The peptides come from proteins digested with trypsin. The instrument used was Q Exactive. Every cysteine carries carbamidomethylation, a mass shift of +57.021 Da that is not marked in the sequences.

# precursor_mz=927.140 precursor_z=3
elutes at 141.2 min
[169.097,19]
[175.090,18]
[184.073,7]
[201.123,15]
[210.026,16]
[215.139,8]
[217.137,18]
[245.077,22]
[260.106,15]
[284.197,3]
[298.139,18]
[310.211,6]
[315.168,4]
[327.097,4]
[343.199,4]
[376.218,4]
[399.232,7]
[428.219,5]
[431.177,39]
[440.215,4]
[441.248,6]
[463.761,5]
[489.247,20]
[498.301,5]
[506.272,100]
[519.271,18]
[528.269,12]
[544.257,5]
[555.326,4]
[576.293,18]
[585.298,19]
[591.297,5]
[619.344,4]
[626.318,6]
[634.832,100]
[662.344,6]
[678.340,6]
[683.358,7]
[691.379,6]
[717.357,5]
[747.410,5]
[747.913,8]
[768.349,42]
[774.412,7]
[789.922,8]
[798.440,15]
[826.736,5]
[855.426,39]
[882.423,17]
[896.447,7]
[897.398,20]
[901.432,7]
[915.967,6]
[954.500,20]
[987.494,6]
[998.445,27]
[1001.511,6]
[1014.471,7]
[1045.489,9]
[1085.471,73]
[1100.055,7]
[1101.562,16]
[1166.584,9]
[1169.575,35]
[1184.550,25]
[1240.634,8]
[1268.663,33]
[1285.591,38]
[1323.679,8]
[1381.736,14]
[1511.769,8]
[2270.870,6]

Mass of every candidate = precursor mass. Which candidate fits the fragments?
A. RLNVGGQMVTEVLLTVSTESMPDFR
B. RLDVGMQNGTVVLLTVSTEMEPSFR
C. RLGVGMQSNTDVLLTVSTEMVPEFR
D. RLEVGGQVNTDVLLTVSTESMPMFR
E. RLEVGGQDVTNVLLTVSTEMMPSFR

Chosen: E (RLEVGGQDVTNVLLTVSTEMMPSFR). How many b and y ions does each candidate match? 0 for A, 1 for B, 1 for C, 18 for D and 23 for E.

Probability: 0.99
Peak assignments:
mz,ion
506.272,y4
634.832,b12 2+
1085.471,y9
768.349,y6
855.426,b8
1285.591,y11
1169.575,b11
1268.663,b12
998.445,y8
1184.550,y10
489.247,y4-NH3
897.398,y7
954.500,b9
585.298,b11 2+
519.271,b10-H2O 2+
576.293,b11-H2O 2+
201.123,int VT
798.440,b15 2+
1381.736,b13
528.269,b10 2+
789.922,b15-NH3 2+
747.913,b14 2+
1511.769,y13
215.139,int LT
399.232,b3
626.318,b12-NH3 2+
691.379,b13 2+
498.301,b4
428.219,b8 2+
555.326,b5
315.168,int VTN